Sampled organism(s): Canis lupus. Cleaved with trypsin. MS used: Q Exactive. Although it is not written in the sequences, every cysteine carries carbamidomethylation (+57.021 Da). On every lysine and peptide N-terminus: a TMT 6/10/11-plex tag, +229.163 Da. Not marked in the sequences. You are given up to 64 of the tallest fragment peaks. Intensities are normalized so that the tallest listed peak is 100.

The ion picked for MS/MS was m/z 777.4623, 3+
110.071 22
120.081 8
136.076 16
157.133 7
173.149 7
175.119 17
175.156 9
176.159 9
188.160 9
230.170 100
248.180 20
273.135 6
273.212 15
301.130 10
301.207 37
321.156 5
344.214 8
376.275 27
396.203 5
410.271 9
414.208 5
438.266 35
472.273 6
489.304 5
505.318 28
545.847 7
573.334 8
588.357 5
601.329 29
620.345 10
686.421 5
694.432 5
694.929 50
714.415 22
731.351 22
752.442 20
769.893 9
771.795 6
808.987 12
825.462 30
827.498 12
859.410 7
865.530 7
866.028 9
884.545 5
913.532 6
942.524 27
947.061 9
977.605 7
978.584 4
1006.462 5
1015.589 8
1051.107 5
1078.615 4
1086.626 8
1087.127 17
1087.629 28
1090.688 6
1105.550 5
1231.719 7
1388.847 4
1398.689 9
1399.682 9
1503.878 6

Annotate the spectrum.
H immonium 110.07
Y immonium 136.08
tag ion 230.17
int. HY-CO 273.14
a1 273.21
int. HY 301.13
b1 301.21
y1 376.28
a2 410.27
b2 438.27
y4^2 489.30
y2 505.32
y5^2 545.85
a3 573.33
b3 601.33
y3 620.35
y8-NH3^2 686.42
y8^2 694.93
b4 714.42
y9^2 752.44
y10^2 808.99
b5 827.50
y11^2 865.53
y11^2 M+1 866.03
b12^2 913.53
b6 942.52
y12^2 947.06
y4 977.61
y13^2 1015.59
y5 1090.69
y8 1388.85
y9 1503.88

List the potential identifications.
AHYILN[Deamidated]GQILKDEK, 0.99